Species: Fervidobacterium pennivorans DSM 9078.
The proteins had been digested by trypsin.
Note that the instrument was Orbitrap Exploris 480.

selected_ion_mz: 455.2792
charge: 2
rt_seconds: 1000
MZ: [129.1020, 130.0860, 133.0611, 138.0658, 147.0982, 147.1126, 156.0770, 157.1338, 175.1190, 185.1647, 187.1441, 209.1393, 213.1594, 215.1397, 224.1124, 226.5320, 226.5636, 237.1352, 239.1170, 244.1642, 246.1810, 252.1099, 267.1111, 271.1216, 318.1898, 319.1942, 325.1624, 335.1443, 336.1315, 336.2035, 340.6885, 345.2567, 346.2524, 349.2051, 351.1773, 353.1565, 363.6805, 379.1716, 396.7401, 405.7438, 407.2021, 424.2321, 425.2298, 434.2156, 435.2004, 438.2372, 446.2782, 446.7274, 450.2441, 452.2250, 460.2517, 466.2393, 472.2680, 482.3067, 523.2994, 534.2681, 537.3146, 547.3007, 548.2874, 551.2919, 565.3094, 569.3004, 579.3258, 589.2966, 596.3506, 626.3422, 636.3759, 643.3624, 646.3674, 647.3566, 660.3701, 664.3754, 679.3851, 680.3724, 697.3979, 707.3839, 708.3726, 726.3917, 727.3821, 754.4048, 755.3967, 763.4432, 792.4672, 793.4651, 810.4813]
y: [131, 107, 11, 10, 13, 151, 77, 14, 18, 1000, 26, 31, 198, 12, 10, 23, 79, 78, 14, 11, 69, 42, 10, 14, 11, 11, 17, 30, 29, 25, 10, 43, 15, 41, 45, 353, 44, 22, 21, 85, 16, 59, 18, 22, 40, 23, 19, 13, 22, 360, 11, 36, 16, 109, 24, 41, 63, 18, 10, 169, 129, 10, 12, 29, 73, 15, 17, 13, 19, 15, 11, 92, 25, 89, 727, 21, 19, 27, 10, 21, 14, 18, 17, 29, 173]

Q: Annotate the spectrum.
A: a2 (185.16) | y6 (697.40) | internal TNHV (452.23) | internal TNH (353.16) | b2 (213.16) | y7 (810.48) | y1 (147.11) | y1-H2O (129.10) | b5 (565.31) | y4 (482.31) | y1-NH3 (130.09) | b6 (664.38) | y6-NH3 (680.37) | y7++ (405.74) | internal HV (237.14) | y5 (596.35) | y2 (246.18) | a5 (537.31) | internal NHV (351.18) | internal NH (252.11) | y6++ (349.21) | internal ITNH (466.24) | internal HV-CO (209.14) | internal TNH-H2O (335.14) | internal IT-CO (187.14) | internal HVV (336.20) | y6-H2O (679.39) | internal NHVV (450.24) | y7-H2O++ (396.74) | b6-H2O (646.37) | precursor-H2O++ (446.28) | b5-H2O (547.30) | b7 (763.44) | y7-H2O (792.47) | b6-NH3 (647.36) | y5-NH3 (579.33) | internal IT (215.14) | internal NH-CO (224.11) | b5-NH3 (548.29) | y6-NH3++ (340.69)

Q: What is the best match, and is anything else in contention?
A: {"VITNHVVK": "very strong, 99%"}

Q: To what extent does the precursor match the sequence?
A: The expected m/z is 455.2795, making the error -0.6 ppm.

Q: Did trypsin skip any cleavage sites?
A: Missed cleavages: none.

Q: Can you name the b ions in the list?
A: b2, b5, b6 and b7.

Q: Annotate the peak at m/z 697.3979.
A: The ion observed at m/z 697.3979 is y6. It represents the last 6 residues (TNHVVK), charge 1+.